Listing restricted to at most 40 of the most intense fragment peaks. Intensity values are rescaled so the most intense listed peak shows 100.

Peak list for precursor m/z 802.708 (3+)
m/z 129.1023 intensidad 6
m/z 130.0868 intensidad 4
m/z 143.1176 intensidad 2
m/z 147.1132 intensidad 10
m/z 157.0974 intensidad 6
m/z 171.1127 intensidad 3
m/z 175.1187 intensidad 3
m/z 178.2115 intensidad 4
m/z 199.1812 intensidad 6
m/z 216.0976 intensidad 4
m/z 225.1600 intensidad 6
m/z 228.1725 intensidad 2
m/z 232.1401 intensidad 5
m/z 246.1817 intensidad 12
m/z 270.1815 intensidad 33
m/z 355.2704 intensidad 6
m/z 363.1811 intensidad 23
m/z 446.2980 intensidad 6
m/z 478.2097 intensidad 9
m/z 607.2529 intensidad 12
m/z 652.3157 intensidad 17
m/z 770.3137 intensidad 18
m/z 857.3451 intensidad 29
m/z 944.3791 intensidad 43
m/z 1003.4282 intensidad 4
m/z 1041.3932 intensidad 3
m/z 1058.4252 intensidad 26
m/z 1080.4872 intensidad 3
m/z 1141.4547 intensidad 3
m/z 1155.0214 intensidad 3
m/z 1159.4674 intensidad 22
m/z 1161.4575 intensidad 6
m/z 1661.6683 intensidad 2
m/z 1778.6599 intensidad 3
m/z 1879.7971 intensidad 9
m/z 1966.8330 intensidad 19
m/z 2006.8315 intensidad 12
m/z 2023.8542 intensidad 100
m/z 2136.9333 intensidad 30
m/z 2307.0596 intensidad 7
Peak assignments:
147.11: y1 +K
246.18: y2 +V
446.30: y4 +SI
1879.80: y17
1966.83: y18 +S
2023.85: y19 +G
2136.93: y20 +I
2307.06: y22 +GL
157.10: b2 +VG
270.18: b3 +L
130.09: y1-NH3
228.17: y2-H2O
2006.83: y19-NH3
1003.43: y19-H2O 2+
129.10: a2
143.12: int(GL-CO)
171.11: int(GL)
216.10: int(TN)
Peptide call: VGLIGSCTNSSYEDM[Oxidation]GRCASIVK, probability 0.90
Share of listed intensity explained: 52%
Stretches of unproven order: C7-A19, S20-I21

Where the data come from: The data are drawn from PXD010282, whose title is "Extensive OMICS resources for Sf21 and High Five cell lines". The study's record names Spodoptera frugiperda and Trichoplusia ni. Recorded for this sample: strain: High Five; material: cells; extract: tryptic peptides, high pH reversed-phase prefractionated; method: MaxQuant Andromeda peak list, HCD FTMS. Digestion was done with trypsin. Processing: isotope clusters collapsed and converted to charge 1; other peaks left as measured.